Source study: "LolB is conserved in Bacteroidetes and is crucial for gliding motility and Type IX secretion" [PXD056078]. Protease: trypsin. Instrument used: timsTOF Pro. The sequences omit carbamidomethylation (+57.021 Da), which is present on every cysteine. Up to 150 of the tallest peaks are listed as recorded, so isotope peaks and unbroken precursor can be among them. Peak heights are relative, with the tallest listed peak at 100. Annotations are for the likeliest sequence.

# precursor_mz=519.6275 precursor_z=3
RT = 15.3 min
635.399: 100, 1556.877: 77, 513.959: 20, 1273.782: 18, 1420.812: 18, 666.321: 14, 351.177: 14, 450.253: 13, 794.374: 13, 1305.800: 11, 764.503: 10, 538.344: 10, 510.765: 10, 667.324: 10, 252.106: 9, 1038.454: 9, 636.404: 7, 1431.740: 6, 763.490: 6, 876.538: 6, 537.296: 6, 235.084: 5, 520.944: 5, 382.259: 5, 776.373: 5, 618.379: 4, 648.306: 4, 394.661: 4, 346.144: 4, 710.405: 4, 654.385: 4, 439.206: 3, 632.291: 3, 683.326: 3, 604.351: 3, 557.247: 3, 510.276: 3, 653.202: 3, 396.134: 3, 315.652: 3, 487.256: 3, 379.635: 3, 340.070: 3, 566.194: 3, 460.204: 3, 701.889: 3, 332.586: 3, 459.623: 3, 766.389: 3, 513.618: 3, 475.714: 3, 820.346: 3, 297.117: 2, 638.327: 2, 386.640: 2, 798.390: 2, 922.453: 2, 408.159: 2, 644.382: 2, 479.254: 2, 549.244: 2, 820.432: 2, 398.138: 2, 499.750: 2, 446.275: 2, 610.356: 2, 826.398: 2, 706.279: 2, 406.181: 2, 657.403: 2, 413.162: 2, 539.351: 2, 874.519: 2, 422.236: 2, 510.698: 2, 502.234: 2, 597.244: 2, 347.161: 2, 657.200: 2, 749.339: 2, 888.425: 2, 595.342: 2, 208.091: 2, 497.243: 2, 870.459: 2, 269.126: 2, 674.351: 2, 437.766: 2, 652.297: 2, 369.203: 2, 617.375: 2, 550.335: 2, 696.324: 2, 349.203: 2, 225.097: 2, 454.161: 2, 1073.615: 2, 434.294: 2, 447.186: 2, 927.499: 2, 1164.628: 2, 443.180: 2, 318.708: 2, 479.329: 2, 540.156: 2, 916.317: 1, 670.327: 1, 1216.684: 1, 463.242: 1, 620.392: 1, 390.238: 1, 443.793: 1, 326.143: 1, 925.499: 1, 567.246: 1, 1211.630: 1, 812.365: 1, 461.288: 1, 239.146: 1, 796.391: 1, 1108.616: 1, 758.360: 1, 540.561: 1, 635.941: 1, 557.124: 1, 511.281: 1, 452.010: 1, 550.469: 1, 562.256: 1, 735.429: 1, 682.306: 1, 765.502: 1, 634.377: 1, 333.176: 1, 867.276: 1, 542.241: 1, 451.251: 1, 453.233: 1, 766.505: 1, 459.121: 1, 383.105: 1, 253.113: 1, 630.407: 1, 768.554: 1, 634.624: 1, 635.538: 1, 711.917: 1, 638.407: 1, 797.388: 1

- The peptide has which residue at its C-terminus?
  The residue is arginine (R).

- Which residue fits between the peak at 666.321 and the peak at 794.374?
  Observed 128.053, residue mass 128.059, matched to glutamine (Q).

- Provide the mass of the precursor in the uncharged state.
  In daltons, 1555.861, from (m/z − 1.00728) × 3.

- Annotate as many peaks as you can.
  - y4, 538.344
- y5, 635.399
- y6, 763.490
- y7²⁺, 446.275
- y12²⁺, 710.405
- b2, 252.106
- b3, 351.177
- b4, 450.253
- b6, 666.321
- b7, 794.374
- b9²⁺, 510.276
- y5-NH3, 618.379
- y7-NH3, 874.519
- y7-NH3²⁺, 437.766
- y10-NH3²⁺, 595.342
- y11-H2O²⁺, 644.382
- y12-NH3²⁺, 701.889
- b2-NH3, 235.084
- b6-H2O, 648.306
- b7-H2O, 776.373
- b8-NH3²⁺, 453.233
- a6, 638.327
- p-H2O³⁺, 513.618
- p-NH3³⁺, 513.959
- internal PLHI, 461.288
- y4 isotope, 539.351
- y5 isotope, 636.404
- b6 isotope, 667.324

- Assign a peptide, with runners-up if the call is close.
  HNVVSEQKPLHIR, probability 0.99

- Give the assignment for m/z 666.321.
  It is b6 at m/z 666.321: the first 6 residues (HNVVSE), charge 1+.

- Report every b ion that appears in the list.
  b2, b3, b4, b6, b7 and b9.